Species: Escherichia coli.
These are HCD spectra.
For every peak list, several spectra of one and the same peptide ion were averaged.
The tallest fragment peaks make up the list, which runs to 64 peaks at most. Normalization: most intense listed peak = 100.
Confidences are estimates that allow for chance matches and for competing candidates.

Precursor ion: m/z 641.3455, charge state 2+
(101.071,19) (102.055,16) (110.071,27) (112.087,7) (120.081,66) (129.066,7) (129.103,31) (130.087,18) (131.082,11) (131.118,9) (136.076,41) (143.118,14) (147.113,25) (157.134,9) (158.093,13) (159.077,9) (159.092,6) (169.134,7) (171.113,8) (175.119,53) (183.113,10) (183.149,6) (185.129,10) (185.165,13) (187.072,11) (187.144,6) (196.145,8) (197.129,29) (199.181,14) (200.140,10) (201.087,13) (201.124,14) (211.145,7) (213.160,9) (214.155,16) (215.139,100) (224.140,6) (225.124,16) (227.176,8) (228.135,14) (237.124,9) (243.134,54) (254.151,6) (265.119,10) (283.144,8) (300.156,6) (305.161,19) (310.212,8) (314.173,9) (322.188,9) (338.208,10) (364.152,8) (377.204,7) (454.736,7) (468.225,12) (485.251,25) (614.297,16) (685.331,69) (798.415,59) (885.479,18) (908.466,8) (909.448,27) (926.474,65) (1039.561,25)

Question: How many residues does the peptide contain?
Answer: The peptide is 10 residues long.

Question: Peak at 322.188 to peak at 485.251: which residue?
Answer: Between the peaks lies a gap of 163.063, matching tyrosine (Y), for which the residue mass is 163.063.

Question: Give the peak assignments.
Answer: y_1 +R 175.119 | y_2 +F 322.188 | y_3 +Y 485.251 | y_4 +E 614.297 | y_5 +A 685.331 | y_6 +I 798.415 | y_7 +Q 926.474 | y_8 +I 1039.561 | b_2 +EL 243.134 | y_1-NH3 158.093 | y_2-NH3 305.161 | y_3-NH3 468.225 | y_7-H2O 908.466 | y_7-NH3 909.448 | y_7-H2O++ 454.736 | b_2-H2O 225.124 | b_3-H2O 338.208 | a_1 102.055 | a_2 215.139 | int(IA-CO) 157.134 | int(IA) 185.129 | int(LI-CO) 199.181 | int(AE) 201.087 | int(LI) 227.176 | int(IAE) 314.173 | int(AEY) 364.152 | imm. Q 101.071 | imm. R-NH3 112.087 | imm. F 120.081 | imm. Y 136.076

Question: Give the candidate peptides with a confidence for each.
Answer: ELIQIAEYFR (prob. 0.99)

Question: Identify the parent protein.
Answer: Motility protein B (motB, P0AF06), residues 54 to 63.